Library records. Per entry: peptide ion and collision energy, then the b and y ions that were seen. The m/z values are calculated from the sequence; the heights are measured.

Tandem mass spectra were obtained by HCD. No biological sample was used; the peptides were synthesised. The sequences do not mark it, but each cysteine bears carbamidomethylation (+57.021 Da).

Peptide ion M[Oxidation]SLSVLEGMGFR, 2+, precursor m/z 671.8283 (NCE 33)
[175.119] 180 = y1
[235.075] 729 = b2
[322.187] 30 = y2
[348.159] 569 = b3
[379.209] 140 = y3
[405.202] 20 = y7++
[435.191] 90 = b4
[510.249] 40 = y4
[534.259] 20 = b5
[567.271] 490 = y5
[696.313] 480 = y6
[809.397] 899 = y7
[908.466] 410 = y8
[995.498] 999 = y9
[1108.582] 260 = y10
[1195.614] 100 = y11

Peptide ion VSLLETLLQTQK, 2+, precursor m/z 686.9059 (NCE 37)
[147.113] 230 = y1
[187.108] 538 = b2
[275.171] 246 = y2
[300.192] 369 = b3
[376.219] 999 = y3
[413.276] 61 = b4
[504.278] 615 = y4
[617.362] 799 = y5
[643.366] 15 = b6
[730.446] 369 = y6
[831.493] 768 = y7
[960.536] 784 = y8
[1073.620] 400 = y9
[1186.704] 77 = y10
[1273.736] 92 = y11

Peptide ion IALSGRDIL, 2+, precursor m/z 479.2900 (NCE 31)
[132.102] 90 = y1
[185.128] 410 = b2
[298.213] 50 = b3
[387.229] 60 = y7++
[573.336] 150 = y5
[660.367] 709 = y6
[713.394] 110 = b7
[773.452] 999 = y7
[826.478] 50 = b8
[844.489] 719 = y8

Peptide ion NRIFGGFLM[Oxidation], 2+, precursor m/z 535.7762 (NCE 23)
[166.053] 889 = y1
[271.151] 30 = b2
[279.137] 330 = y2
[384.235] 60 = b3
[396.711] 40 = b7++
[426.206] 30 = y3
[453.253] 40 = b8++
[483.227] 20 = y4
[531.304] 120 = b4
[540.249] 80 = y5
[588.325] 40 = b5
[645.347] 60 = b6
[687.317] 50 = y6
[792.415] 440 = b7
[800.401] 30 = y7
[905.499] 999 = b8

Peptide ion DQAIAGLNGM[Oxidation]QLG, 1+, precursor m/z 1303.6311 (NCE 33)
[244.093] 420 = b2
[315.130] 999 = b3
[317.182] 120 = y3
[428.214] 320 = b4
[464.217] 130 = y4
[499.251] 110 = b5
[521.239] 140 = y5
[556.273] 350 = b6
[635.282] 110 = y6
[669.357] 190 = b7
[748.366] 60 = y7
[783.400] 100 = b8
[805.387] 130 = y8
[840.421] 150 = b9
[876.424] 130 = y9
[987.456] 50 = b10

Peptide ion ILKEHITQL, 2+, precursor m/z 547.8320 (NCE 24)
[132.102] 110 = y1
[227.175] 460 = b2
[260.160] 310 = y2
[355.270] 40 = b3
[361.208] 340 = y3
[418.255] 40 = b7++
[434.748] 310 = y7++
[474.292] 140 = y4
[482.285] 979 = b8++
[484.313] 70 = b4
[491.290] 470 = y8++
[611.351] 150 = y5
[621.372] 180 = b5
[734.456] 470 = b6
[740.394] 200 = y6
[835.504] 470 = b7
[868.489] 999 = y7
[963.562] 50 = b8
[981.573] 230 = y8

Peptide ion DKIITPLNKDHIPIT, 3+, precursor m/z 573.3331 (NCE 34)
[120.066] 380 = y1
[233.150] 130 = y2
[244.129] 729 = b2
[286.176] 40 = b5++
[330.202] 999 = y3
[334.703] 70 = b6++
[357.213] 639 = b3
[443.286] 60 = y4
[448.266] 20 = b8++
[470.297] 260 = b4
[569.827] 20 = b10++
[571.345] 330 = b5
[574.327] 190 = y10++
[624.851] 190 = y11++
[638.356] 480 = b11++
[668.398] 50 = b6
[681.393] 220 = y12++
[694.898] 320 = b12++
[737.935] 30 = y13++
[743.425] 40 = b13++
[781.482] 20 = b7
[799.967] 20 = b14++
[823.467] 20 = y7
[895.525] 20 = b8
[937.510] 30 = y8
[1147.647] 50 = y10